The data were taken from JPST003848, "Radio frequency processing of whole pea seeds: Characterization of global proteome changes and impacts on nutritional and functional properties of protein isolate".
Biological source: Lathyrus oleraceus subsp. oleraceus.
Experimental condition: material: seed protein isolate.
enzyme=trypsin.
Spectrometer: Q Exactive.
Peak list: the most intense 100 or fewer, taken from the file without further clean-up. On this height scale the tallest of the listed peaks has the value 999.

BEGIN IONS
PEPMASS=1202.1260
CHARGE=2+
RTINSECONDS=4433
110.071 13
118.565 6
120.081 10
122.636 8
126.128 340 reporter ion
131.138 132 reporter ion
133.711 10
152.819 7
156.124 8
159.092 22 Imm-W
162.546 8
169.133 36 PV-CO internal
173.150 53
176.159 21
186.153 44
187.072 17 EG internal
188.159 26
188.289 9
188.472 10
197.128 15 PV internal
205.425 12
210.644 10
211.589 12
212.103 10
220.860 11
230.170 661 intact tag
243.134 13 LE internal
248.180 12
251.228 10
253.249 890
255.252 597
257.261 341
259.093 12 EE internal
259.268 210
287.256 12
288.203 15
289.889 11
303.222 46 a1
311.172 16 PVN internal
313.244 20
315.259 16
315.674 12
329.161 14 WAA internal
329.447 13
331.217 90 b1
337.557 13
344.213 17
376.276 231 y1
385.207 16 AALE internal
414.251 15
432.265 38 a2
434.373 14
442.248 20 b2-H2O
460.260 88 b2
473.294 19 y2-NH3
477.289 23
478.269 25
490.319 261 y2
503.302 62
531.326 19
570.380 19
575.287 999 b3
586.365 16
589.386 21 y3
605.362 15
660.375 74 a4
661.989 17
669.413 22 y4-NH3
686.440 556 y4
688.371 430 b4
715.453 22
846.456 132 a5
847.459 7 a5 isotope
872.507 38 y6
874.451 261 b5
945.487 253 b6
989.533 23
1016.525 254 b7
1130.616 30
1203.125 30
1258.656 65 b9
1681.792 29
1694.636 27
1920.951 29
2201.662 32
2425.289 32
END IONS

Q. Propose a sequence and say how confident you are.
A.
1) [TMT6plex]-TEDLWAALEEGSGEPVNK[TMT6plex], probability 99%

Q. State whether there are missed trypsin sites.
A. Zero missed sites.

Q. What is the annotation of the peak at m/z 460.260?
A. m/z 460.260 = b2; the first 2 residues (TE), charge 1+.

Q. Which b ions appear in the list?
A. b1, b2, b3, b4, b5, b6, b7 and b9.